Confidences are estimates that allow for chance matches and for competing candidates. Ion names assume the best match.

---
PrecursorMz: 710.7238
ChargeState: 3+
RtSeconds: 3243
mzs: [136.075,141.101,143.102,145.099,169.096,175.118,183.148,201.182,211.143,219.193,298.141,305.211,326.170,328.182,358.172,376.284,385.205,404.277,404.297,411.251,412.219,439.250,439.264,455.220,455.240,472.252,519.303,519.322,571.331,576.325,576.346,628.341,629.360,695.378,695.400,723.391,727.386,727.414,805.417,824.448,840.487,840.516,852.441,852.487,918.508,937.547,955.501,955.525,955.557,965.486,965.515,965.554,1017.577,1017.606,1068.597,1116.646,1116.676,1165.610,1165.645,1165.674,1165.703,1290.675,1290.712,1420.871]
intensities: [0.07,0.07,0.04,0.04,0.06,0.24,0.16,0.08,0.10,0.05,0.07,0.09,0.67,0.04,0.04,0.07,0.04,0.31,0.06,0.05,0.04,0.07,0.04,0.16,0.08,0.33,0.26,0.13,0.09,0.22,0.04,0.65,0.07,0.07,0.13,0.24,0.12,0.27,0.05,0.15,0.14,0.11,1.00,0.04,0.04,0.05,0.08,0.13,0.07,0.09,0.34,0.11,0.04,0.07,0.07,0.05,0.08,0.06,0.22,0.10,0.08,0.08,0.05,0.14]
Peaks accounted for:
int. PA-CO	141.101
int. PA	169.096
y1	175.118
int. IP-CO	183.148
int. IP	211.143
cleaved tag	305.211
int. PLD	326.170
int. DLV	328.182
y3-NH3	358.172
a1	376.284
int. DLVG	385.205
b1	404.277
int. IPLD	439.250
y4-NH3	455.220
y4	472.252
b2	519.303
b3	576.325
y6	628.341
y13-H2O++	695.400
b4	723.391
y7	727.414
y8	840.487
b5	852.441
y9	955.525
b6	965.515
y10	1068.597
y11	1165.645
b9	1290.675
First choice: [iTRAQ8plex]-VDGFEIPLDLVGVPAER
Assignment confidence: secure
Modified residues: an iTRAQ 8-plex tag on the N-terminus
Calculated mass: 2129.1675 Da
Precursor mass error: -8.4 ppm
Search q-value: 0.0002
From protein: NAD-dependent epimerase/dehydratase domain-containing protein (Ahy_Scaffold1g107400, A0A444WVP5)
Location: 217-233

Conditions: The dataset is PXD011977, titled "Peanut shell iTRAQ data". Sample origin: Arachis hypogaea. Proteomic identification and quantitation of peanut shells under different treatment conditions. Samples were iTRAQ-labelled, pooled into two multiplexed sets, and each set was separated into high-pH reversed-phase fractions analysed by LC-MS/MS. Conditions of this sample: run type: fraction series; material: shell; extract: high-pH reversed-phase peptide fraction; itraq channels: mixed treatment conditions. The peptides come from proteins digested with trypsin. Mass spectrometer used: TripleTOF 5600.